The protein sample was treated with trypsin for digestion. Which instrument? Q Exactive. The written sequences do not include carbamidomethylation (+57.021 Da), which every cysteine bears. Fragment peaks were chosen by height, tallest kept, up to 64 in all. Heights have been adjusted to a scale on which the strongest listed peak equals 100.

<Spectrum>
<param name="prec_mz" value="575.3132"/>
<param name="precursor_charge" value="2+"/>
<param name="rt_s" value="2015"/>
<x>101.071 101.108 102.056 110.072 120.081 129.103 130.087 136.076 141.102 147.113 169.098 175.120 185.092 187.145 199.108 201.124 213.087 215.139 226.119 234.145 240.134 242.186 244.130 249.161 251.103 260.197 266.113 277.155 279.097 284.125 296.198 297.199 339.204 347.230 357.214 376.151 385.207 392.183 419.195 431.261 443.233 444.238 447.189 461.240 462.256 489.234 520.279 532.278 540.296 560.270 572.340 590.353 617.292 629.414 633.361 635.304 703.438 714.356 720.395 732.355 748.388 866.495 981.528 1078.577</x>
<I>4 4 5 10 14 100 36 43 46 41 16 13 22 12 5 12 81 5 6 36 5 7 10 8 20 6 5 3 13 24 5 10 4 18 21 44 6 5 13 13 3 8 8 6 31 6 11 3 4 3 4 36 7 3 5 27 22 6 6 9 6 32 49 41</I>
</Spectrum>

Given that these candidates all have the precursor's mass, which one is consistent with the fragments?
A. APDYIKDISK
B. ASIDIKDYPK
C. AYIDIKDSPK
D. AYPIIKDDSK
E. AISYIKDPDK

A (APDYIKDISK). Matching the b and y ions to the spectrum gives 13 for A, 2 for B, 2 for C, 3 for D and 2 for E.

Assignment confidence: almost certain, 99%
Identified fragments: 147.113: y1 +K, 234.145: y2 +S, 347.230: y3 +I, 462.256: y4 +D, 590.353: y5 +K, 703.438: y6 +I, 866.495: y7 +Y, 981.528: y8 +D, 1078.577: y9 +P, 169.098: b2 +AP, 284.125: b3 +D, 447.189: b4 +Y, 560.270: b5 +I, 129.103: y1-H2O, 130.087: y1-NH3, 572.340: y5-H2O, 266.113: b3-H2O, 141.102: a2, 419.195: a4, 532.278: a5, 185.092: internal-PD-CO, 201.124: internal-IS, 213.087: internal-PD, 242.186: internal-IK, 244.130: internal-KD, 249.161: internal-YI-CO, 251.103: internal-DY-CO, 277.155: internal-YI, 279.097: internal-DY, 357.214: internal-IKD, 376.151: internal-PDY, 392.183: internal-DYI, 489.234: internal-PDYI, 520.279: internal-DYIK, 732.355: internal-PDYIKD, 101.108: K immonium, 136.076: Y immonium